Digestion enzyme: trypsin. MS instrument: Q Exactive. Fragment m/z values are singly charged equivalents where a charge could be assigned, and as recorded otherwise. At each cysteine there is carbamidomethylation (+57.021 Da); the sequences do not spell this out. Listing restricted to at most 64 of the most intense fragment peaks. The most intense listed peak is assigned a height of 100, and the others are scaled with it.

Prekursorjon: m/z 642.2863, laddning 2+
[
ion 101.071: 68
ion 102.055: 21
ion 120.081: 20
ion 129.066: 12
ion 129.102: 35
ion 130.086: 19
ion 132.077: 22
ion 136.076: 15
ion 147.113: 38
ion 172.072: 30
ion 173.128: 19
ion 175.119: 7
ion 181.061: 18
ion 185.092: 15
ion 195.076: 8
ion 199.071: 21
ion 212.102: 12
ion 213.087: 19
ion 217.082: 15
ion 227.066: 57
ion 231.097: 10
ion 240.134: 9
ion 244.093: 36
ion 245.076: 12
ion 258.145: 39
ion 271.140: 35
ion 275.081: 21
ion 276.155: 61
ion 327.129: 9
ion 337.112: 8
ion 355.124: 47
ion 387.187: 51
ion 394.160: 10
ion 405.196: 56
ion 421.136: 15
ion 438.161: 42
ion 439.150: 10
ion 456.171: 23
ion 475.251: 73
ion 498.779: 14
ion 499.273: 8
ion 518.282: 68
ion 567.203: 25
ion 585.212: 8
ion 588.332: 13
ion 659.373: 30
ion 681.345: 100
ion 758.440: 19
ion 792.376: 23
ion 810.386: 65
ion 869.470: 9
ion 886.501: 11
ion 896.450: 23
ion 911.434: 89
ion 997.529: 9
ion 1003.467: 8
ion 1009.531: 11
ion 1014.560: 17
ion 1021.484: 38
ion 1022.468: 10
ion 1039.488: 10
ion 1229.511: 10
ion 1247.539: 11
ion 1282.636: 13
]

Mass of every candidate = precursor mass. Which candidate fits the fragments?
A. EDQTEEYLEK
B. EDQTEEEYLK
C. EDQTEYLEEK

C: EDQTEYLEEK.

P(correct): 99%
Peak assignments:
m/z 101.07: imm. Q
m/z 102.06: a1
m/z 129.10: y1-H2O
m/z 130.09: y1-NH3
m/z 136.08: imm. Y
m/z 147.11: y1
m/z 213.09: int TE-H2O
m/z 217.08: a2
m/z 227.07: b2-H2O
m/z 231.10: int TE
m/z 244.09: int DQ
m/z 245.08: b2
m/z 258.15: y2-H2O
m/z 276.16: y2
m/z 355.12: b3-H2O
m/z 387.19: y3-H2O
m/z 394.16: int TEY
m/z 405.20: y3
m/z 456.17: b4-H2O
m/z 518.28: y4
m/z 585.21: b5-H2O
m/z 681.35: y5
m/z 792.38: y6-H2O
m/z 810.39: y6
m/z 911.43: y7
m/z 1021.48: y8-H2O
m/z 1022.47: y8-NH3
m/z 1039.49: y8